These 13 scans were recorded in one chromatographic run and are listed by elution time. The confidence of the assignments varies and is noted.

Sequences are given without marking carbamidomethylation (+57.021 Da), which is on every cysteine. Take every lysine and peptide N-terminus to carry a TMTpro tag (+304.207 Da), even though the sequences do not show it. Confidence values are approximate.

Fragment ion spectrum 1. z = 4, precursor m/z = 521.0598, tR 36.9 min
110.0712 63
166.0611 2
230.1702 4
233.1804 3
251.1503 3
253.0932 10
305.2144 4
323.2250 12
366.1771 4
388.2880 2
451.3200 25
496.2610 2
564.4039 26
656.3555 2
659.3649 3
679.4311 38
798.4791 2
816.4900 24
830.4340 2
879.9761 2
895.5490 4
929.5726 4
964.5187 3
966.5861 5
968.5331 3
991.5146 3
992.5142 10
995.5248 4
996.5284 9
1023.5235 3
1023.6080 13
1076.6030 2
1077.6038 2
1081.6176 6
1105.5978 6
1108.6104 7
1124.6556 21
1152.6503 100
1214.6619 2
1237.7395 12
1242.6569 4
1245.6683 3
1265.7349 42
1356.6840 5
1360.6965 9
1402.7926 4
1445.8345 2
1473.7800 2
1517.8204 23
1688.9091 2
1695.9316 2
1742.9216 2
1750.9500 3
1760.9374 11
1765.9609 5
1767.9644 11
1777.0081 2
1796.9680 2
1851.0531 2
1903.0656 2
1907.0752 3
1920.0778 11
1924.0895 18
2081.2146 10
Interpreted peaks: none
Peptide matches: none found

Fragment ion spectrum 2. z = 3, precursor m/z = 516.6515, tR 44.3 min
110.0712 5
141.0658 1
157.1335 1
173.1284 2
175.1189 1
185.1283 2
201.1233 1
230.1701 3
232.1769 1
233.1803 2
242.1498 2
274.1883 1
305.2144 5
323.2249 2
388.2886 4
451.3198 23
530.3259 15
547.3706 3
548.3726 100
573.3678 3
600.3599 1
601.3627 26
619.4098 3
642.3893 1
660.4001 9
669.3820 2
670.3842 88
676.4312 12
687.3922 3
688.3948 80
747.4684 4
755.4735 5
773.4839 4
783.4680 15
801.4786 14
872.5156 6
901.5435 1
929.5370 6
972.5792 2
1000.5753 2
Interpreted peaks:
451.3198  y1 +K
548.3726  y2 +P
619.4098  y3 +A
929.5370  b5
1000.5753  b6 +A
670.3842  b3-NH3
901.5435  a5
972.5792  a6
157.1335  internal-LA-CO
185.1283  internal-LA
305.2144  cleaved tag
Peptide matches:
1) ERPELAPK	0.30
2) another sequence or form	0.70

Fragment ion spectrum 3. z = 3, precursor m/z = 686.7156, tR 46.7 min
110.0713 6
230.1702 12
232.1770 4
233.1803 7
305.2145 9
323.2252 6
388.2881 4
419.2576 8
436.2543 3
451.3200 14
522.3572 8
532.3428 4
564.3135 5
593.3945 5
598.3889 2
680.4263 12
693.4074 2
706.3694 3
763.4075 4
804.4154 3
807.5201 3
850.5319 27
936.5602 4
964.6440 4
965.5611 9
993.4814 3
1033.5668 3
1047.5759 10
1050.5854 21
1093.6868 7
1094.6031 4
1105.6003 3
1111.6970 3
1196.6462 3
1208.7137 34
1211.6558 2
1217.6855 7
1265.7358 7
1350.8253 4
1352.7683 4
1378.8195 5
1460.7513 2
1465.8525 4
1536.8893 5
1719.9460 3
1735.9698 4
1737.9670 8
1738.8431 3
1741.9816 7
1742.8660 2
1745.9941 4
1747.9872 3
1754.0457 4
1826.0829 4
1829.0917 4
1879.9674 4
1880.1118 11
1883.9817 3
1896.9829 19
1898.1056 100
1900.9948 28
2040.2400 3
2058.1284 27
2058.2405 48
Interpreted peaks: none
Peptide matches: unassigned
A peptide near this m/z would explain some peaks: NLKEDGISAAK, charge 3, m/z 686.75; its peaks: y1 451.3200, y2 522.3572, b2 532.3428, y3 593.3945, y4 680.4263, y6 850.5319, b3 964.6440, y7 965.5611, b4 1093.6868, y8 1094.6031, b5 1208.7137, b6 1265.7358, b7 1378.8195, b8 1465.8525, b9 1536.8893

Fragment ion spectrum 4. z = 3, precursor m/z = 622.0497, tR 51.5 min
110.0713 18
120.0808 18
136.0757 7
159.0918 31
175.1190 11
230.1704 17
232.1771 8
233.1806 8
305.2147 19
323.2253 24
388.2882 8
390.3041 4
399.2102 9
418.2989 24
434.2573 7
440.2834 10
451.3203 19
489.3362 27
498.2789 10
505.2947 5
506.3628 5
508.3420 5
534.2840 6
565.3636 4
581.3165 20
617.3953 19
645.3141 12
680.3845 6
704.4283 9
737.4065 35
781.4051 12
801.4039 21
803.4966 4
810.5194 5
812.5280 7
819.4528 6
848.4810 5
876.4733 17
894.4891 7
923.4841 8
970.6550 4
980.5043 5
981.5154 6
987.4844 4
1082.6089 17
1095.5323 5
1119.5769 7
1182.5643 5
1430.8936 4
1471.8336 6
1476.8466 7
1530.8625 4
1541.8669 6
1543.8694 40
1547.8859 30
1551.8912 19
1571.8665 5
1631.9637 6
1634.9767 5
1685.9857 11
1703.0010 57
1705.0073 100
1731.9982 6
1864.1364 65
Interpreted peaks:
451.3203  y1 +K
970.6550  y3 +KS
781.4051  b4
894.4891  b5 +I
876.4733  b5-H2O
1864.1364  precursor
120.0808  immonium F
305.2147  cleaved tag
Peptide matches:
1) FEEAIKSK	0.70
2) another sequence or form	0.30

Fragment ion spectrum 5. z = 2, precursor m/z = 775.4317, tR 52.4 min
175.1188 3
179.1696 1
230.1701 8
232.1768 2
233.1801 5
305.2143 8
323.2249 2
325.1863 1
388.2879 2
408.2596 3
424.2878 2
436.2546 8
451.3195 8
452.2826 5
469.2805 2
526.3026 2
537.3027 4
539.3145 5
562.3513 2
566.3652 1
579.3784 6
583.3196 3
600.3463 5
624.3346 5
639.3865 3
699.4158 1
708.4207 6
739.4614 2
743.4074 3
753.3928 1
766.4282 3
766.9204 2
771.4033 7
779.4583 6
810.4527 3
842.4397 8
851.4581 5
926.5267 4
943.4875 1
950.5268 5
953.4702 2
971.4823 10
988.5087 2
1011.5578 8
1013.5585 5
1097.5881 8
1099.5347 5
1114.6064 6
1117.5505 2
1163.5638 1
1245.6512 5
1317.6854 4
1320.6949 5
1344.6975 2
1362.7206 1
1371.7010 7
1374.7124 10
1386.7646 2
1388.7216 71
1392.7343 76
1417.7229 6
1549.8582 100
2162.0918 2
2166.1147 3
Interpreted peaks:
451.3195  y1 +K
579.3784  y2 +Q
708.4207  y3 +E
779.4583  y4 +A
926.5267  y5 +F
1013.5585  y6 +S
1114.6064  y7 +T
436.2546  b1 +M
537.3027  b2 +T
624.3346  b3 +S
771.4033  b4 +F
842.4397  b5 +A
971.4823  b6 +E
1099.5347  b7 +Q
562.3513  y2-NH3
1097.5881  y7-NH3
753.3928  b4-H2O
953.4702  b6-H2O
408.2596  a1
743.4074  a4
943.4875  a6
766.4282  precursor-H2O 2+
766.9204  precursor-NH3 2+
1549.8582  precursor
305.2143  cleaved tag
Peptide matches:
1) MTSFAEQK	0.98
Molecular formula: C56[13C]14H114N12[15N]4O20S
Explained intensity: 45%
Cleavages seen: 7 of 7
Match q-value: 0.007
Order not fixed by the main ion series: none

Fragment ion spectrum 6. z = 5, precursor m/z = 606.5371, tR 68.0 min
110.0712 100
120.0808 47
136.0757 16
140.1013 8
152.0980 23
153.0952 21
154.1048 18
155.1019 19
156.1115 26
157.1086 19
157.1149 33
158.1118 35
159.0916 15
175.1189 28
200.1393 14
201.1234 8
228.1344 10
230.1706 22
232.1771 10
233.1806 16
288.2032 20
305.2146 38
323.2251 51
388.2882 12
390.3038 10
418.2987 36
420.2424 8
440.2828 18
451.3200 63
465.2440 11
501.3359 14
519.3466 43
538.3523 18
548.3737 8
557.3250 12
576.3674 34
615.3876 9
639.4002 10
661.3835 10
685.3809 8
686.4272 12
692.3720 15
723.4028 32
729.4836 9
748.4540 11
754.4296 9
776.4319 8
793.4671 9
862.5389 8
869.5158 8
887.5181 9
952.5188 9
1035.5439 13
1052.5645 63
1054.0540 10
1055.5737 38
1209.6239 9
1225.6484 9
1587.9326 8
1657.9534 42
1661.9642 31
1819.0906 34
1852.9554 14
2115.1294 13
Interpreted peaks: none
Peptide matches: no confident match

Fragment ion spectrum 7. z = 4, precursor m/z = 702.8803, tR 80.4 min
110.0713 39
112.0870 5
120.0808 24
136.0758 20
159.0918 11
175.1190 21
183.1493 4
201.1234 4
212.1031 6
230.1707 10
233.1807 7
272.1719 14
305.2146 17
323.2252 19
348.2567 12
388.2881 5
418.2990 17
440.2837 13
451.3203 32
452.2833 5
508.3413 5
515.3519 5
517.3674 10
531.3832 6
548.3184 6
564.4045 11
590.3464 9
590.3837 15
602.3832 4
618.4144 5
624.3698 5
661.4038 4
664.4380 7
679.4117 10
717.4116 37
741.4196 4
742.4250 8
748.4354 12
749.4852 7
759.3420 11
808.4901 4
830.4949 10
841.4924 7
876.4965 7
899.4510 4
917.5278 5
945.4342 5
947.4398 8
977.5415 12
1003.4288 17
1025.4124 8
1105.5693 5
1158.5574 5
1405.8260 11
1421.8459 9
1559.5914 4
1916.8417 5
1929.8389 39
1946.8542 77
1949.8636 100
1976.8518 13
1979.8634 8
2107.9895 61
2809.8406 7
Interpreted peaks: none
Peptide matches: unknown

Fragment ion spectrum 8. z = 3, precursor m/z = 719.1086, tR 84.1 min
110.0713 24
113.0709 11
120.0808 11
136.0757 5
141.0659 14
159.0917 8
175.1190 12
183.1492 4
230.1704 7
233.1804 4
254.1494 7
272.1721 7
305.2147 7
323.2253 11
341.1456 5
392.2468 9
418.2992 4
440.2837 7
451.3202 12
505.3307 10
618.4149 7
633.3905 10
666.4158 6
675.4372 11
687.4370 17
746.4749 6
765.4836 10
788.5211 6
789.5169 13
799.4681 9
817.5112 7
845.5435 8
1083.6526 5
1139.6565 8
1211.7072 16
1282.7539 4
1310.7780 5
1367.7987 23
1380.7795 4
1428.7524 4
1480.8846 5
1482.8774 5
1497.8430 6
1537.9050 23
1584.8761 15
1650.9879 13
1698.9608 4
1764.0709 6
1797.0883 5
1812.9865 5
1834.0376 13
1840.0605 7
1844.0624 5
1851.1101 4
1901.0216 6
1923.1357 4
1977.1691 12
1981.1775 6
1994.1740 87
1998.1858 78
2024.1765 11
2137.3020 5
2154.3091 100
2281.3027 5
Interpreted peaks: none
Peptide matches: unidentified

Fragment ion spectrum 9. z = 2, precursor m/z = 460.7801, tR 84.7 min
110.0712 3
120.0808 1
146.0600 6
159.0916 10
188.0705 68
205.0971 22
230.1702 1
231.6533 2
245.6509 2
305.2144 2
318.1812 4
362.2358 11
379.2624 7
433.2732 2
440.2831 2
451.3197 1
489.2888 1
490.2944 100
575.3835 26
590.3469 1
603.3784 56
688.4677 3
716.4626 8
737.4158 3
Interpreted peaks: none
Peptide matches: no confident match

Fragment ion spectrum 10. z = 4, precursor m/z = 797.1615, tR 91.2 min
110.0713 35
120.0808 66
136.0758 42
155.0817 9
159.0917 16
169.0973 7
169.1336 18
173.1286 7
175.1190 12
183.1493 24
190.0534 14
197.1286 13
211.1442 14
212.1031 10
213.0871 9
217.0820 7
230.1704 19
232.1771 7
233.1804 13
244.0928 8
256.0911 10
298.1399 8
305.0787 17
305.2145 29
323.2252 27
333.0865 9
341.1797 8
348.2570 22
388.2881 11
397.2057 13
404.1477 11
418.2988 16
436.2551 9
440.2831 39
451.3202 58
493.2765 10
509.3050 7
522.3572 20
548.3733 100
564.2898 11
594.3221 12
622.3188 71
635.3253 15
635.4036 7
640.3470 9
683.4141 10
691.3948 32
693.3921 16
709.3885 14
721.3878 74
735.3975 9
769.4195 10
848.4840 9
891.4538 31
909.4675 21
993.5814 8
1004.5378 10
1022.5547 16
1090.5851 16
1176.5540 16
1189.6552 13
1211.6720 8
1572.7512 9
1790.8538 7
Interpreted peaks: none
Peptide matches: unidentified

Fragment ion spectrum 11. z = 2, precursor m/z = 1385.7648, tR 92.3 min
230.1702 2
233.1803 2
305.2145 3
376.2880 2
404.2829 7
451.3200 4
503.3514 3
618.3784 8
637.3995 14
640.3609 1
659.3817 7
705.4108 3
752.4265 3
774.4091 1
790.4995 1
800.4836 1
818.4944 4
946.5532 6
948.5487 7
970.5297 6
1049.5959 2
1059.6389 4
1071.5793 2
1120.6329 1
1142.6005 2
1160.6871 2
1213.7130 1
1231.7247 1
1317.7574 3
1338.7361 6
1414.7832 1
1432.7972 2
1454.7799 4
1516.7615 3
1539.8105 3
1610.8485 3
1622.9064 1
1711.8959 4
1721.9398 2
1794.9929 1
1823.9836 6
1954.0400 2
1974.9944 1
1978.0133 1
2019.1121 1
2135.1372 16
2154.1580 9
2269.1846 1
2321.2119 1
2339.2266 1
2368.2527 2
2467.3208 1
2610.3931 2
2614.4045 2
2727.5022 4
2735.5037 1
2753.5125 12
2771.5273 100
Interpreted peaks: none
Peptide matches: no confident match

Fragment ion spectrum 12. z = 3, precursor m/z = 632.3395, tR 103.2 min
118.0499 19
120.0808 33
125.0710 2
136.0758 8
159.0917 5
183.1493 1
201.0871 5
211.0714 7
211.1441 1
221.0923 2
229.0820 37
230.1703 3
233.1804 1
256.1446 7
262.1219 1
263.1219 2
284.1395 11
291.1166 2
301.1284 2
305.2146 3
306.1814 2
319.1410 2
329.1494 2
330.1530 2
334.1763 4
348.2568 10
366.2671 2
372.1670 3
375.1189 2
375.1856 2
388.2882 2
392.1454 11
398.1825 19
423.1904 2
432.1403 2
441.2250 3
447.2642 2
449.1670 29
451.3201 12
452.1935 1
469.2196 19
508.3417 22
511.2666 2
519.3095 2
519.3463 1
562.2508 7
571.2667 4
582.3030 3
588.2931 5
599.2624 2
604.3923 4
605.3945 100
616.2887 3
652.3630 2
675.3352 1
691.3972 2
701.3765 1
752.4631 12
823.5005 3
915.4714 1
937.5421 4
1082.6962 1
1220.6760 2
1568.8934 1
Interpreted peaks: none
Peptide matches: no peptide assigned

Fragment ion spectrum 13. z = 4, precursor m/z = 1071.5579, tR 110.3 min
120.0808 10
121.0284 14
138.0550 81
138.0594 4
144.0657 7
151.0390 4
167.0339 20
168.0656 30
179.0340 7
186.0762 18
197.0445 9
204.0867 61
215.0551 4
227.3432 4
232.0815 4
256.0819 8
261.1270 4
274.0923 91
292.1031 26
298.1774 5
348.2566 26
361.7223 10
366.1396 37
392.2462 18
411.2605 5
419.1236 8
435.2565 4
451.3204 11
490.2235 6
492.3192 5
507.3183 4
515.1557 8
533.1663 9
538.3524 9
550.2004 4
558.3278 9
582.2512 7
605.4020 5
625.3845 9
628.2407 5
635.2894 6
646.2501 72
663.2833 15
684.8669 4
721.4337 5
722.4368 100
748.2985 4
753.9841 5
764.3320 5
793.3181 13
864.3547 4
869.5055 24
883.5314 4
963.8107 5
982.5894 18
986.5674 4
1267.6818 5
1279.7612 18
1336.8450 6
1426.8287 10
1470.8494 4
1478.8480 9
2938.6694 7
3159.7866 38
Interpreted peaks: none
Peptide matches: unknown

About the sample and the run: Sample: Rattus norvegicus. Digest: trypsin. Data were collected on Q Exactive HF.